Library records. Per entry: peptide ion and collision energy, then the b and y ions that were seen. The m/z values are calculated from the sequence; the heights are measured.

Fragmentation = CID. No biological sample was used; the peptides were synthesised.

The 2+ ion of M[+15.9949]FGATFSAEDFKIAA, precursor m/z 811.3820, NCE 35
(274.176; 2.5) [y3]
(295.111; 6.7) [b2]
(352.133; 7.9) [b3]
(397.208; 0.4) [y7(2+)]
(402.271; 10.1) [y4]
(423.170; 9.3) [b4]
(476.243; 0.3) [y9(2+)]
(524.217; 7.9) [b5]
(549.340; 9.8) [y5]
(600.301; 0.6) [y11(2+)]
(635.819; 1.3) [y12(2+)]
(664.330; 14.4) [y13(2+)]
(664.366; 14.4) [y6]
(671.286; 13.0) [b6]
(674.798; 13.7) [b12(2+)]
(731.340; 100.0) [b13(2+)]
(758.318; 53.0) [b7]
(766.858; 92.5) [b14(2+)]
(793.409; 18.4) [y7]
(829.355; 5.1) [b8]
(864.446; 11.7) [y8]
(951.478; 27.1) [y9]
(958.398; 10.6) [b9]
(1073.424; 17.1) [b10]
(1098.547; 21.2) [y10]
(1199.594; 20.2) [y11]
(1220.493; 28.8) [b11]
(1270.631; 5.0) [y12]
(1327.653; 13.3) [y13]
(1348.588; 21.2) [b12]
(1461.672; 3.6) [b13]
(1474.721; 0.9) [y14]

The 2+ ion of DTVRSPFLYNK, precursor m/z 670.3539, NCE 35
(217.082; 0.9) [b2]
(261.156; 15.3) [y2]
(280.145; 0.3) [b5(2+)]
(316.150; 3.0) [b3]
(391.216; 1.3) [y6(2+)]
(402.206; 1.4) [b7(2+)]
(424.219; 19.9) [y3]
(458.748; 5.2) [b8(2+)]
(472.251; 9.5) [b4]
(512.782; 1.4) [y8(2+)]
(537.303; 8.9) [y4]
(540.280; 7.5) [b9(2+)]
(559.283; 8.9) [b5]
(562.317; 3.8) [y9(2+)]
(597.301; 2.2) [b10(2+)]
(612.840; 100.0) [y10(2+)]
(656.336; 4.5) [b6]
(684.372; 1.5) [y5]
(781.424; 6.8) [y6]
(803.405; 23.5) [b7]
(868.456; 9.3) [y7]
(916.489; 78.2) [b8]
(1024.557; 2.2) [y8]
(1079.552; 61.6) [b9]
(1123.626; 0.2) [y9]
(1193.595; 35.2) [b10]

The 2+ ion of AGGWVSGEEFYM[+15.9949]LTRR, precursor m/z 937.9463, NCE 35
(331.220; 2.0) [y2]
(372.167; 18.7) [b4]
(432.268; 5.4) [y3]
(471.235; 29.2) [b5]
(545.352; 7.0) [y4]
(558.267; 22.4) [b6]
(566.284; 19.9) [y8(2+)]
(615.289; 11.2) [b7]
(630.806; 28.3) [y9(2+)]
(659.316; 12.3) [y10(2+)]
(692.387; 21.4) [y5]
(702.832; 15.0) [y11(2+)]
(744.331; 51.0) [b8]
(752.367; 24.1) [y12(2+)]
(845.406; 53.3) [y13(2+)]
(850.891; 9.3) [b15(2+)]
(855.451; 25.6) [y6]
(873.374; 100.0) [b9]
(873.917; 100.0) [y14(2+)]
(902.428; 97.3) [y15(2+)]
(1002.519; 55.9) [y7]
(1020.442; 13.4) [b10]
(1131.562; 21.7) [y8]
(1183.505; 26.6) [b11]
(1260.604; 5.7) [y9]
(1404.658; 7.3) [y11]
(1443.625; 6.4) [b13]
(1503.726; 16.2) [y12]
(1544.673; 2.1) [b14]
(1700.774; 48.9) [b15]

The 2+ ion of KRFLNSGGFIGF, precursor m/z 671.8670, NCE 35
(223.108; 4.0) [y2]
(285.203; 4.6) [b2]
(336.192; 4.3) [y3]
(402.230; 0.9) [b7(2+)]
(432.272; 3.6) [b3]
(483.260; 2.9) [y4]
(504.275; 38.3) [b9(2+)]
(540.282; 3.8) [y5]
(545.356; 12.9) [b4]
(560.817; 100.0) [b10(2+)]
(589.327; 45.5) [b11(2+)]
(659.399; 15.8) [b5]
(684.335; 0.9) [y7]
(746.431; 6.3) [b6]
(798.378; 3.2) [y8]
(803.452; 7.7) [b7]
(860.474; 10.7) [b8]
(911.462; 2.0) [y9]
(1007.542; 25.6) [b9]
(1058.531; 2.3) [y10]
(1120.626; 5.4) [b10]
(1177.648; 2.7) [b11]
(1214.632; 4.6) [y11]

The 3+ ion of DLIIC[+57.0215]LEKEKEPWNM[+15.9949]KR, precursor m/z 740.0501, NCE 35
(229.118; 8.1) [b2]
(303.214; 1.1) [y2]
(342.202; 13.5) [b3]
(375.689; 1.0) [y5(2+)]
(424.216; 31.8) [y6(2+)]
(450.249; 1.6) [y3]
(455.286; 3.5) [b4]
(488.737; 3.6) [y7(2+)]
(493.273; 0.9) [b8(2+)]
(552.785; 8.6) [y8(2+)]
(564.292; 9.4) [y4]
(615.317; 7.0) [b5]
(617.306; 3.8) [y9(2+)]
(621.842; 5.2) [b10(2+)]
(681.353; 16.8) [y10(2+)]
(686.363; 41.3) [b11(2+)]
(745.875; 2.0) [y11(2+)]
(750.372; 5.2) [y5]
(802.417; 19.5) [y12(2+)]
(847.424; 58.4) [y6]
(857.444; 7.3) [b7]
(882.432; 72.9) [y13(2+)]
(884.951; 3.3) [b14(2+)]
(938.974; 100.0) [y14(2+)]
(958.468; 6.3) [b15(2+)]
(976.467; 13.3) [y7]
(985.539; 2.8) [b8]
(995.516; 38.6) [y15(2+)]
(1022.516; 17.8) [b16(2+)]
(1104.562; 2.3) [y8]
(1114.581; 10.0) [b9]
(1233.604; 1.0) [y9]
(1242.676; 6.4) [b10]
(1361.699; 0.2) [y10]
(1371.719; 7.9) [b11]
(1490.742; 0.1) [y11]